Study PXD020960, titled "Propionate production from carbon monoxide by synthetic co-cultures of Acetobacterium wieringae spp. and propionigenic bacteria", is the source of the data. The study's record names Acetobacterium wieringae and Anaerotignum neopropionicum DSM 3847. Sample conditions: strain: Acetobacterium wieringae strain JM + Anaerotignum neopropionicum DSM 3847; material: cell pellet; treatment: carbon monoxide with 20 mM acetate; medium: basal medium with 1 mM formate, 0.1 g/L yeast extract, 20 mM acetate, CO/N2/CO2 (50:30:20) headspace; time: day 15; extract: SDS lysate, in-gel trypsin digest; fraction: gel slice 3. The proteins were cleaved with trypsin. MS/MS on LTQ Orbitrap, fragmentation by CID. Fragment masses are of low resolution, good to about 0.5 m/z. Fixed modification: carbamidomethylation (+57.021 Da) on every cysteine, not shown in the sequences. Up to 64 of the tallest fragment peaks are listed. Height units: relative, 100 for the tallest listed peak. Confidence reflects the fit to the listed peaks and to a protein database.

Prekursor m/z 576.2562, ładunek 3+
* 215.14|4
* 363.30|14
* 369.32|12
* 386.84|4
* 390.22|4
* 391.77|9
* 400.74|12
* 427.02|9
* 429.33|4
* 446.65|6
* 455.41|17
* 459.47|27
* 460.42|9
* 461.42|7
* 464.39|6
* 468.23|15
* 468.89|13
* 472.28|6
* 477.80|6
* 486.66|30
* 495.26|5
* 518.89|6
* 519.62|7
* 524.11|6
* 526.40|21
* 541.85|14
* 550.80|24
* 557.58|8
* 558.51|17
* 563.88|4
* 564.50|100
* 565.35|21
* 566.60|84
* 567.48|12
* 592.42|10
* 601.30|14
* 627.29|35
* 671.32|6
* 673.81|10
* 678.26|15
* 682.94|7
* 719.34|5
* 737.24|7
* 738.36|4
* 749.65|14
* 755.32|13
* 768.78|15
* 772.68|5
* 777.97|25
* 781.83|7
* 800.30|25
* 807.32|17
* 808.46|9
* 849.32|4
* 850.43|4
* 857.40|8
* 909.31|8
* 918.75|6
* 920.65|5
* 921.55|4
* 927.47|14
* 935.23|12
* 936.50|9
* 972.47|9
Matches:
* TAVHDFEGDQTYSEK: 99%
Modified residues: none
Molecular formula: C74H107N19O29
Calculated monoisotopic mass: 1725.7482 Da
Share of listed intensity explained: 38%
Cleavages seen: 9 of 14
Species: Anaerotignum neopropionicum
Observed mass: 1725.747 Da
Identified fragments: {"y3": 363.30, "b7-H2O 2+": 391.77, "b7 2+": 400.74, "b8 2+": 429.33, "y8-H2O 2+": 455.41, "y8 2+": 464.39, "b9 2+": 486.66, "b5": 524.11, "y4": 526.40, "b10-H2O 2+": 541.85, "b10 2+": 550.80, "b11-H2O 2+": 592.42, "b11 2+": 601.30, "y5": 627.29, "b6": 671.32, "b12-H2O 2+": 673.81, "b12 2+": 682.94, "y6": 755.32, "y13 2+": 777.97, "b7": 800.30, "b8": 857.40, "y8": 927.47, "b9": 972.47}